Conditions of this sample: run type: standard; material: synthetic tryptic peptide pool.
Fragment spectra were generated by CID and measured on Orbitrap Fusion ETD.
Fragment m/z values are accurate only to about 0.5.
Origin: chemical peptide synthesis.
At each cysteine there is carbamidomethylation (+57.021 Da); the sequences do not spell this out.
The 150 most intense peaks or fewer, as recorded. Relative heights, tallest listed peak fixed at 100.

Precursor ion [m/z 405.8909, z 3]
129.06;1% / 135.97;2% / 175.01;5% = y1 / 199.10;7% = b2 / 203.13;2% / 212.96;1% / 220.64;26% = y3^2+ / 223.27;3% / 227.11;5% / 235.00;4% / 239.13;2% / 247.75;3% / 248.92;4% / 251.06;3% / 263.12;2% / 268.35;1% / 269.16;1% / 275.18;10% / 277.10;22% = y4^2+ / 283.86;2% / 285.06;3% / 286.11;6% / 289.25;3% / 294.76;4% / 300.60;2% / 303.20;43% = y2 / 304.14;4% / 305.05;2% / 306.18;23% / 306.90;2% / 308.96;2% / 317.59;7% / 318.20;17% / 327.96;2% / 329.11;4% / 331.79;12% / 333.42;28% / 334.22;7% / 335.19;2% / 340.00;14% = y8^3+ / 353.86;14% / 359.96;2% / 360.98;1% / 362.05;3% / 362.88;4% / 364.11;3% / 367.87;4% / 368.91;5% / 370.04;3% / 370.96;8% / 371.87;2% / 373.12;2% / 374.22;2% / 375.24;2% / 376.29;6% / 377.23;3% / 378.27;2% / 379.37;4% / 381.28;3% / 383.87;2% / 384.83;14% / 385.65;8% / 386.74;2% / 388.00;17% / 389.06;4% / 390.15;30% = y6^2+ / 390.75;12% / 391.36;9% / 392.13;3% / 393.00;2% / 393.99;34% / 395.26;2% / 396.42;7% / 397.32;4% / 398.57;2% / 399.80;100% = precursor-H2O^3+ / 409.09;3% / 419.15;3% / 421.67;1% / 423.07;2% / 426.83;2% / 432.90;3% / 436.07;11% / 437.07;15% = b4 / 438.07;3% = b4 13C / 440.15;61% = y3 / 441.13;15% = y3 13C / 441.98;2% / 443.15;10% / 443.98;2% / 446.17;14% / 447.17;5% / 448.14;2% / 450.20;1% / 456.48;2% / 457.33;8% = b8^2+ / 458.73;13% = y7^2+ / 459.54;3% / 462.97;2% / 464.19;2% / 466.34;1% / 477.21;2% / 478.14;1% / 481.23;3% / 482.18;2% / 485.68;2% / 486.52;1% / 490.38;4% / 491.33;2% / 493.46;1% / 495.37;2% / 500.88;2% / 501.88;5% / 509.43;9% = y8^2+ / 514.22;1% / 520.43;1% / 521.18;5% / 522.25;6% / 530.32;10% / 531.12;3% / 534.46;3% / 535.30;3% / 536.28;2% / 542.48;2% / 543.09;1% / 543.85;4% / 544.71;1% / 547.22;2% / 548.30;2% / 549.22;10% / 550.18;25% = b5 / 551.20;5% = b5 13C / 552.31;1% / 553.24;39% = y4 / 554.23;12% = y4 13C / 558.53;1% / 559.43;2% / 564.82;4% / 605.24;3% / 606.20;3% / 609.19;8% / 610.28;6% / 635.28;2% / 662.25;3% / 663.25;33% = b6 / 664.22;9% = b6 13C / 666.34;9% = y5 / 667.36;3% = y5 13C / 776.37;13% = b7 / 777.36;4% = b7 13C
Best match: (-17.03)-QSTHLILHQR (prob. 99%)
Chemical formula: C53H86N18O15
Matched intensity: 49%
Backbone bonds with an ion: 8 of 9
Precursor neutral mass: 1214.651 Da